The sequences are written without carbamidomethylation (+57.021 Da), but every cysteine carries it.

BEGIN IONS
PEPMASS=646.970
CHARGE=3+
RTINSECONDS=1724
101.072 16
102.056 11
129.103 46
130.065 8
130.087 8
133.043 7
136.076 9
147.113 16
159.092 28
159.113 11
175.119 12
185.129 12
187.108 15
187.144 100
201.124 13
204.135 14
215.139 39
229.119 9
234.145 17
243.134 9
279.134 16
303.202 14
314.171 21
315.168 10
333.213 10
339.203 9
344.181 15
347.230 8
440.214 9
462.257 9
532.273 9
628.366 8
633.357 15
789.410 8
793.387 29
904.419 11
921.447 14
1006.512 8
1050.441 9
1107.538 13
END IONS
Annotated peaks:
* 147.113 = y1 +K
* 347.230 = y3 +TV
* 633.357 = y6 +GTQ
* 793.387 = y7 +C
* 921.447 = y8 +Q
* 215.139 = b2 +TI
* 129.103 = y1-H2O
* 130.087 = y1-NH3
* 904.419 = y8-NH3
* 187.144 = a2
* 201.124 = int IS
* 315.168 = int ISGG
* 101.072 = immonium Q
* 133.043 = immonium C(cam)
* 159.092 = immonium W
First choice: TISGGSNTNWQCGTQTVK
Assignment confidence: probable, 90%
Next best: n/a
PTMs: only the fixed ones; Formula: C79H127N25O30S; Monoisotopic mass: 1937.8901 Da; Share of listed intensity explained: 56%; Bond coverage: 6 of 17; Neutral mass: 1937.888 Da

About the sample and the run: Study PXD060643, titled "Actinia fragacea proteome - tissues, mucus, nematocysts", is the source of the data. This sample is of Actinia fragacea origin. Sample conditions: extract: SDT buffer protein extract, trypsin digest. Digestion of the proteins employed trypsin. Spectra were acquired by HCD fragmentation; the instrument was Q Exactive HF.